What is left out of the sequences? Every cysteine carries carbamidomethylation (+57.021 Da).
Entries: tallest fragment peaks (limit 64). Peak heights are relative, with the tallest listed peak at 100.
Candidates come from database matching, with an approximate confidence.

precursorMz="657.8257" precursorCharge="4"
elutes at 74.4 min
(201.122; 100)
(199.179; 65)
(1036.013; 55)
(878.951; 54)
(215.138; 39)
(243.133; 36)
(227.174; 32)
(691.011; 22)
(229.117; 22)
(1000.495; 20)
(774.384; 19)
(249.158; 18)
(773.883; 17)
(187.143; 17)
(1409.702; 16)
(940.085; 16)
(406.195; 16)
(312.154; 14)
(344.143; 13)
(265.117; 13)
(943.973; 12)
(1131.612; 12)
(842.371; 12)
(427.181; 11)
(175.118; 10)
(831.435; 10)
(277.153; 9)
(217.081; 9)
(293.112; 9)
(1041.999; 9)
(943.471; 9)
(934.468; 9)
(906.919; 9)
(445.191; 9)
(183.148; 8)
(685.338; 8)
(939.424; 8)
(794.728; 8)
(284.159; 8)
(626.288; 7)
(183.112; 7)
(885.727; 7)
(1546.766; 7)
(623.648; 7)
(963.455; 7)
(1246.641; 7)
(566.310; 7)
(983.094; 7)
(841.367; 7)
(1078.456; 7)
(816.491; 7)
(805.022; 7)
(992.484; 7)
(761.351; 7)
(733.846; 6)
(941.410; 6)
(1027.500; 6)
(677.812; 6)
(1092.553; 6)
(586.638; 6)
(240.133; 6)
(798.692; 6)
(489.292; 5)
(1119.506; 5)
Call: DLDTIANEPLHYDWEALRESIK (confident, 99%)
PTMs: none | Formula: C117H178N30O39 | Explained intensity: 56% | Backbone bonds with an ion: 13 of 21 | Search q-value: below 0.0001 | Stretches of unproven order: D1-L2, P9-L10, W14-E15, L17-K22
What each peak is: 249.16 -> y6+++, 816.49 -> y7+, 1131.61 -> y9+, 566.31 -> y9++, 1246.64 -> y10+, 1409.70 -> y11+, 1546.77 -> y12+, 773.88 -> y12++, 878.95 -> y14++, 943.47 -> y15++, 1000.50 -> y16++, 1036.01 -> y17++, 691.01 -> y17+++, 1092.55 -> y18++, 229.12 -> b2+, 344.14 -> b3+, 445.19 -> b4+, 934.47 -> y15-H2O++, 1027.50 -> y17-NH3++, 427.18 -> b4-H2O+, 201.12 -> a2+, 187.14 -> int. TI-CO, 215.14 -> int. TI, 217.08 -> int. DT, 626.29 -> int. PLHYD, 774.38 -> y12++ 13C, 943.97 -> y15++ 13C

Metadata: The protease used was trypsin. Fragmentation was carried out by HCD, with Orbitrap Fusion Lumos as the instrument.